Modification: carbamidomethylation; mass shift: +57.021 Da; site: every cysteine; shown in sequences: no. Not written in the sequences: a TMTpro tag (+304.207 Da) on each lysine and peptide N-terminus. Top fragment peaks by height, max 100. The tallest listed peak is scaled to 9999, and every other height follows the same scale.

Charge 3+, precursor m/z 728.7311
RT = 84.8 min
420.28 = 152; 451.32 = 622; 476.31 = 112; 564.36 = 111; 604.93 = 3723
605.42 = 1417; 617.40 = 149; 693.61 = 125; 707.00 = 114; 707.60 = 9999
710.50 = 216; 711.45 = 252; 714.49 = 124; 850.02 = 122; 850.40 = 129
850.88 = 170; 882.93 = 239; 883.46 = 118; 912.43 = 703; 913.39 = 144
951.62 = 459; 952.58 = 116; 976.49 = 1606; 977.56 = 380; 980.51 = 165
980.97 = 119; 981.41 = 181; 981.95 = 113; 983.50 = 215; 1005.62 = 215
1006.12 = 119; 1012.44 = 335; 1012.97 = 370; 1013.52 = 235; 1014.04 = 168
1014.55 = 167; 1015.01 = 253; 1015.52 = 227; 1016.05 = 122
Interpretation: DFFM[Oxidation]DTRPGLVVPLTR
Match confidence: 90%
Monoisotopic mass: 2183.1734 Da | Cleavages seen: 4 of 15 | Species: Streptomyces formicae | Residues the ladder does not order: F2-D5, T6-R7, P8-T15
Fragment ions:
604.93: y(11)(2+)
976.49: b(5)
951.62: y(9)
977.56: b(5) isotope
882.93: y(15)(2+)
1005.62: b(15)(2+)
952.58: y(9) isotope

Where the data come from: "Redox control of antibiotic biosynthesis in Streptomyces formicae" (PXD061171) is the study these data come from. Sample from Streptomyces formicae. Experimental condition: material: whole-cell biomass; medium: SFM agar; time: 5 days growth. Cleaved with trypsin. Fragmentation was carried out by CID, with Orbitrap Eclipse as the instrument. Fragments were measured at unit resolution, so match them within 0.5 m/z.